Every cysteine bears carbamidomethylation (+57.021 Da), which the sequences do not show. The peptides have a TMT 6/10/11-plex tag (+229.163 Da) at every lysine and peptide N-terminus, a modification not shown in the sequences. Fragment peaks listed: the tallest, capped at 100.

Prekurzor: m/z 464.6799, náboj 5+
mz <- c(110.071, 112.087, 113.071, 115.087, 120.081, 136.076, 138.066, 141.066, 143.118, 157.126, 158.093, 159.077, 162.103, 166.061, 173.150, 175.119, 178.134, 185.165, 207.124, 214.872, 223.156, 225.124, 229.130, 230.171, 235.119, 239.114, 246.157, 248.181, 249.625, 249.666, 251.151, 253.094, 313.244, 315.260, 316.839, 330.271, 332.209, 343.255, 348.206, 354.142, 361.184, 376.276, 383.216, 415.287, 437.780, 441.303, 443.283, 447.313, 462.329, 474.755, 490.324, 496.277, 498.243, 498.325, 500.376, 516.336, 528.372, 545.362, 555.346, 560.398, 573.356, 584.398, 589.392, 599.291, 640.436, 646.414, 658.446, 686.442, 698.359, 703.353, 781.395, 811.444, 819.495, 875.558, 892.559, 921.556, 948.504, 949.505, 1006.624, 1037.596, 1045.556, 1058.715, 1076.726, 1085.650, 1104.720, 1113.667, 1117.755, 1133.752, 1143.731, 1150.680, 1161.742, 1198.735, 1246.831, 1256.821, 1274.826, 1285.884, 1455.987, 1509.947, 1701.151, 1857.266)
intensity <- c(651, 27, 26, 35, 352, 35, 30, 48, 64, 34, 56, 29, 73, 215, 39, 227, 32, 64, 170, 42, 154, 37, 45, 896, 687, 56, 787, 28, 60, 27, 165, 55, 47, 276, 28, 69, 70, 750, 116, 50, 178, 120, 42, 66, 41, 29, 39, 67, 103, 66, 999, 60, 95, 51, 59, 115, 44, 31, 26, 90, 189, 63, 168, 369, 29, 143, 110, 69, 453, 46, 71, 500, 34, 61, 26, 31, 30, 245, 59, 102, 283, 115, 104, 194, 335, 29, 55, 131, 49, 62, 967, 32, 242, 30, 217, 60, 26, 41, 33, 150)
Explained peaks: 490.324 b2; 1161.742 b7; 230.171 whole tag; 246.157 y2; 343.255 b1; 235.119 int(PH); 110.071 Imm-H; 811.444 y7; 698.359 y6; 599.291 y5; 120.081 Imm-F; 1104.720 b6; 1045.556 y9; 315.260 a1; 1246.831 a8; 175.119 y1; 1274.826 b8; 573.356 int(GTKG); 361.184 y3; 207.124 int(PH-CO); 589.392 b3; 251.151 int(HL); 223.156 int(HL-CO); 646.414 b4; 1133.752 a7; 348.206 int(IPH); 516.336 int(GTK); 1076.726 a6; 462.329 a2; 498.243 y4; 686.442 b9^2; 415.287 int(KG); 474.755 y8^2; 249.625 y4^2; 158.093 y1-NH3; 239.114 int(TH); 253.094 int(HD); 498.325 int(GTK-H2O); 354.142 int(THD); 1143.731 b7-H2O; 141.066 int(GT-H2O); 229.130 y2-NH3; 528.372 int(KGI); 948.504 y8; 1256.821 b8-H2O; 159.077 int(GT); 316.839 y8^3; 112.087 Imm-R-NH3
Best hit: IFVGTKGIPHLVTHDAR [99%]
Mods: only the fixed ones; Formula: C101[13C]8H177N27[15N]2O26; Calculated monoisotopic mass: 2318.3629 Da; Mass error: +0.1 ppm; Share of listed intensity explained: 78%; Bonds covered: 15 of 16; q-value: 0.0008; Species: Homo sapiens; Precursor neutral mass: 2318.363 Da

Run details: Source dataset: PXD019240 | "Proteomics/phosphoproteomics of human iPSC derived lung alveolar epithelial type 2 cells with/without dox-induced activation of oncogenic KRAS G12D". Species: Homo sapiens. Sample conditions: strain: iPSC line with NKX2-1 GFP and SFTPC tdTomato reporters; material: iPSC-derived alveolar epithelial type 2 cells; genotype: doxycycline-inducible KRAS G12D in AAVS1; extract: whole proteome; tmt mix: doxycycline vs vehicle. Protease used: trypsin. MS used: Q Exactive HF-X. The software merged each recognised isotope cluster into one peak at charge 1.